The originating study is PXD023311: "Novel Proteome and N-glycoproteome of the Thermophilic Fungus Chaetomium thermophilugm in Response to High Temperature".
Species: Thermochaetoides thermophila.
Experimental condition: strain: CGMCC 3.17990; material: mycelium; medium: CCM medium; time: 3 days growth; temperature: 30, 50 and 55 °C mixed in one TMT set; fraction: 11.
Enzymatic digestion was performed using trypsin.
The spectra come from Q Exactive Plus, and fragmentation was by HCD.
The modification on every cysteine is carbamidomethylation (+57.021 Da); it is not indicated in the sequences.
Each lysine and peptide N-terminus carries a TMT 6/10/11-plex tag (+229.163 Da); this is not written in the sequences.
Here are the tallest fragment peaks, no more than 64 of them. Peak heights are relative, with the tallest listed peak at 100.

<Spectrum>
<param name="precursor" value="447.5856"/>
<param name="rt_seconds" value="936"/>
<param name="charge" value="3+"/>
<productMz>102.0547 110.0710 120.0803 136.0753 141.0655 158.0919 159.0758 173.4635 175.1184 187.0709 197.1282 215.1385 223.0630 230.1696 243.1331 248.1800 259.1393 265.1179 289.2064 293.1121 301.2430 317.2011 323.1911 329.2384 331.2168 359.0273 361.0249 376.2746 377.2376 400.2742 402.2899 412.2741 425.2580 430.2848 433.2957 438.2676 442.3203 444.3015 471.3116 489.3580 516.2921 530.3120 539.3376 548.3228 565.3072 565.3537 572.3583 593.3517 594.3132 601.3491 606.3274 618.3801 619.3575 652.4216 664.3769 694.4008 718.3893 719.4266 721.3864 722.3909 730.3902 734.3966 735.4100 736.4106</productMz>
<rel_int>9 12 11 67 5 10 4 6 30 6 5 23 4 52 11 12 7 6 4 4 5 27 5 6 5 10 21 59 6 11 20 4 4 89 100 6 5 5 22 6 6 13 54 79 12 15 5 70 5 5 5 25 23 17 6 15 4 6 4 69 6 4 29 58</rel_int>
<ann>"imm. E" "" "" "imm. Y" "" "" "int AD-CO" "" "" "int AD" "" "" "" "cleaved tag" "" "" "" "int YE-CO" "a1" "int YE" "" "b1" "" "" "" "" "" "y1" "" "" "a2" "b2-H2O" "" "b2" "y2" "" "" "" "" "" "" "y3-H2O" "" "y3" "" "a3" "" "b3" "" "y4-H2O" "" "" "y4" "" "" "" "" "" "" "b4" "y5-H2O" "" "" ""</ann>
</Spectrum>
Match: SIYEADGK
Estimated confidence: confident
Could also be: nothing close
PTMs: only the fixed ones
Precursor mass error: -2.9 ppm
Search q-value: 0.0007
Protein: ATP citrate synthase (CTHT_0015970, G0S248)
Position in protein: 5-12
Order taken from the database: none